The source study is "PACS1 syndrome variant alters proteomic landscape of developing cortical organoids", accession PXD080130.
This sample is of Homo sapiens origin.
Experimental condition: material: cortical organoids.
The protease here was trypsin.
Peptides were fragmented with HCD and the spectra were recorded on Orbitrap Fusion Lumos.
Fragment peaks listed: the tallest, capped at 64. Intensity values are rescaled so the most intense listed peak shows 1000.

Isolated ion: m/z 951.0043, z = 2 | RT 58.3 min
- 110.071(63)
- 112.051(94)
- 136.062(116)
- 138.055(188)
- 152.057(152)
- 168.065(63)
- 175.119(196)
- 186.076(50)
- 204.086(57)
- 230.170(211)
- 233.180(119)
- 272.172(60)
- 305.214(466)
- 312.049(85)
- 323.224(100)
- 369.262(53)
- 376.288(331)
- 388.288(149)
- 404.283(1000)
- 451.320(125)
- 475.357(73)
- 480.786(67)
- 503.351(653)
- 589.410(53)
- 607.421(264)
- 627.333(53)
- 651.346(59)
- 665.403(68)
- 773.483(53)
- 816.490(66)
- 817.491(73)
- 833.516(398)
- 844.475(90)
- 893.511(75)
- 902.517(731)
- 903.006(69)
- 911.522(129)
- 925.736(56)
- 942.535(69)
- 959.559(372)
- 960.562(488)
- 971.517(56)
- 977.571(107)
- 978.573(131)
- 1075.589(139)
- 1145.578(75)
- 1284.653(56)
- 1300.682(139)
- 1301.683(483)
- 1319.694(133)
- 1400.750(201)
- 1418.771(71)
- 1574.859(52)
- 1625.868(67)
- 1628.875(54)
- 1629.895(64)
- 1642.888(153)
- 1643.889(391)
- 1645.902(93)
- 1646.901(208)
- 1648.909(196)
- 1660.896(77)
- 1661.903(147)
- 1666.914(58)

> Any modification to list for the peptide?
Yes. To be listed: a TMTpro tag on the N-terminus, phosphorylation on S7 and a TMTpro tag on K10.

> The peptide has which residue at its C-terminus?
Residue: arginine (R).

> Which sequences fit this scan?
[TMTpro]-VVPEDGS[Phospho]PEK[TMTpro]R
Confidence: very strong
Also possible: none found

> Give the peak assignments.
b1 (404.283), b2 (503.351), cleaved tag (305.214), y4 (833.516), y6-H3PO4 (959.559), a1 (376.288), y2 (607.421), y1 (175.119), y9-H3PO4 (1300.682), b5 (844.475), a2 (475.357), y4-NH3 (816.490), y2-H2O (589.410)

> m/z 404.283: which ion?
What appears at m/z 404.283 is b1, namely the first residue (V), charge 1+.